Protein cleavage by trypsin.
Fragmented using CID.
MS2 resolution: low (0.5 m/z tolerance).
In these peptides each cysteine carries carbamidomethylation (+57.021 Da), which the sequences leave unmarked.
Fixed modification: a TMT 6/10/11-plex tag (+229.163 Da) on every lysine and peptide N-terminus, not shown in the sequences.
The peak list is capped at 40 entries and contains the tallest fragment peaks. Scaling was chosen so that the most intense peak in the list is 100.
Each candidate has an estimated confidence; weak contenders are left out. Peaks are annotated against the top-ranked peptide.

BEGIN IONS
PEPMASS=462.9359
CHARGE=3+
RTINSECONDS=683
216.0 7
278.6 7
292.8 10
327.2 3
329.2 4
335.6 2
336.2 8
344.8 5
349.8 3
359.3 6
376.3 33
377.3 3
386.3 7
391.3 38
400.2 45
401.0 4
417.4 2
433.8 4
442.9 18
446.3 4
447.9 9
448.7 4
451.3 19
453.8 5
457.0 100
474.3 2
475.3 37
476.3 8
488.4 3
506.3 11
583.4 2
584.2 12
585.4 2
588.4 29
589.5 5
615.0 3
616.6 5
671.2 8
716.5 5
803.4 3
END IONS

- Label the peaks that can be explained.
  y1 at 376.3, y2 at 475.3, y3 at 588.4, y4 at 716.5, b3 at 584.2, b3^2+ at 292.8, b4 at 671.2, b4^2+ at 336.2, b5^2+ at 400.2, b7^2+ at 506.3, b5-18^2+ at 391.3, b6-18^2+ at 447.9, y1 isotope at 377.3, y2 isotope at 476.3, b3 isotope at 585.4, y3 isotope at 589.5

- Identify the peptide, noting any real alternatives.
  CGHSQLVK (98%)